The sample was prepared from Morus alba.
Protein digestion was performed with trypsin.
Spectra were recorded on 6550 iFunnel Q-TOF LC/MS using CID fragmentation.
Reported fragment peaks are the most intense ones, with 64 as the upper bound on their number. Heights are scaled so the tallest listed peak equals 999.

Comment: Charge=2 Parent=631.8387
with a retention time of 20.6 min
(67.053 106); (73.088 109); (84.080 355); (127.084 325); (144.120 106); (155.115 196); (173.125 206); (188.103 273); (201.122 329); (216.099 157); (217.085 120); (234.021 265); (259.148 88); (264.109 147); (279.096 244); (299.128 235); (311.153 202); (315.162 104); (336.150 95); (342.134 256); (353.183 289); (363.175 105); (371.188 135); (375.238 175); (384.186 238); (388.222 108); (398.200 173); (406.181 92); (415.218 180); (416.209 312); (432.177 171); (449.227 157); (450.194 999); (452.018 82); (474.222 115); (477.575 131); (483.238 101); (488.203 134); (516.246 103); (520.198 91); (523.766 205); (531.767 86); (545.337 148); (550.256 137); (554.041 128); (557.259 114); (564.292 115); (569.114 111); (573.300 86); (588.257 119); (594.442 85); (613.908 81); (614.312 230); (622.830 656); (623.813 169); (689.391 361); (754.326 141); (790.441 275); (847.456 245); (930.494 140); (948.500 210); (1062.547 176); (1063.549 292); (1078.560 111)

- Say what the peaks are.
  375.238: y3
545.337: y5
689.391: y7
790.441: y8
847.456: y9
948.500: y10
1062.547: y11
531.767: y11++
201.122: b2
315.162: b3
416.209: b4
930.494: y10-H2O
573.300: y12-H2O++
398.200: b4-H2O
557.259: b6-NH3
173.125: a2
622.830: precursor-H2O++

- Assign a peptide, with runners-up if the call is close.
  VTNTGTGSAVTVR (firm)

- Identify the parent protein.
  Pathogenesis-related protein P2 (L484_024568, W9RQU8, Morus notabilis), residues 89 to 101.

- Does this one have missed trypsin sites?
  Zero missed sites.

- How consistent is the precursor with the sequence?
  The error is +0.2 ppm relative to the theoretical m/z of 631.8386.